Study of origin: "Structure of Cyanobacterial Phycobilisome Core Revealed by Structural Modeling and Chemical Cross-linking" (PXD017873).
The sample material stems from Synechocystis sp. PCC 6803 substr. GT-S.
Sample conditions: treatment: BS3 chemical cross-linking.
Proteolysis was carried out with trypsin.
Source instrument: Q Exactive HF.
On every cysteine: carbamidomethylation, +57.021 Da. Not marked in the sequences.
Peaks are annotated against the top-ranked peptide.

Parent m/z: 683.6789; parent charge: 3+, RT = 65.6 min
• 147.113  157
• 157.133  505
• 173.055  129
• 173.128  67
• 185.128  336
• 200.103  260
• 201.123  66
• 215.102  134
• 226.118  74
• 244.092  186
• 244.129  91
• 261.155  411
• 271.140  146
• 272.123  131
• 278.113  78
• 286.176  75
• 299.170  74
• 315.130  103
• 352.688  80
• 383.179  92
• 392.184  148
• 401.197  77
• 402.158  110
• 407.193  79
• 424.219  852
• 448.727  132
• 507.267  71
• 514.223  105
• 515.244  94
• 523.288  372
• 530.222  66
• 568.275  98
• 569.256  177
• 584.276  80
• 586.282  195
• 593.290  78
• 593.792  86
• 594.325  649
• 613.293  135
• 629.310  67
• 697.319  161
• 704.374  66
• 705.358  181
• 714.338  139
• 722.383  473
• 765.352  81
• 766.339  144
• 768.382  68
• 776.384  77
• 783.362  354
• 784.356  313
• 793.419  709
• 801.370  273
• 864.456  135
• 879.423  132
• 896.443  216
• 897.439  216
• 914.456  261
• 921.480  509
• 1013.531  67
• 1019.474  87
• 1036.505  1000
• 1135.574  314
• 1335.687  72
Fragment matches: 147.113 -> y1 +K, 261.155 -> y2 +N, 424.219 -> y3 +Y, 523.288 -> y4 +V, 594.325 -> y5 +A, 722.383 -> y6 +Q, 793.419 -> y7 +A, 864.456 -> y8 +A, 921.480 -> y9 +G, 1036.505 -> y10 +N[+0.9840], 1135.574 -> y11 +V, 1335.687 -> y13 +SL, 185.128 -> b2 +AL, 286.176 -> b3 +T, 515.244 -> b5 +DN, 586.282 -> b6 +A, 714.338 -> b7 +Q, 801.370 -> b8 +S, 914.456 -> b9 +L, 1013.531 -> b10 +V, 244.129 -> y2-NH3, 407.193 -> y3-NH3, 705.358 -> y6-NH3, 1019.474 -> y10-NH3, 568.275 -> b6-H2O, 569.256 -> b6-NH3, 697.319 -> b7-NH3, 783.362 -> b8-H2O, 896.443 -> b9-H2O, 157.133 -> a2, 173.055 -> internal N[+0.9840]G, 173.128 -> internal SL-CO, 200.103 -> internal AQ, 201.123 -> internal SL, 215.102 -> internal VN[+0.9840], 244.092 -> internal N[+0.9840]GA, 271.140 -> internal AAQ, 272.123 -> internal VN[+0.9840]G, 278.113 -> internal YN, 299.170 -> internal QAV, 315.130 -> internal N[+0.9840]GAA, 897.439 -> b9-H2O isotope
Potential peptides: {"ALTDNAQSLVN[+0.9840]GAAQAVYNK": "99%"}
Elemental formula: C87H141N25O32
Calculated monoisotopic mass: 2048.0174 Da
Protein match: C-phycocyanin alpha subunit (cpcA, Q54715)
Protein positions: 43-62
Species: Synechocystis sp.
Measured neutral mass: 2048.015 Da
Stretches of unproven order: A1-L2, D4-N5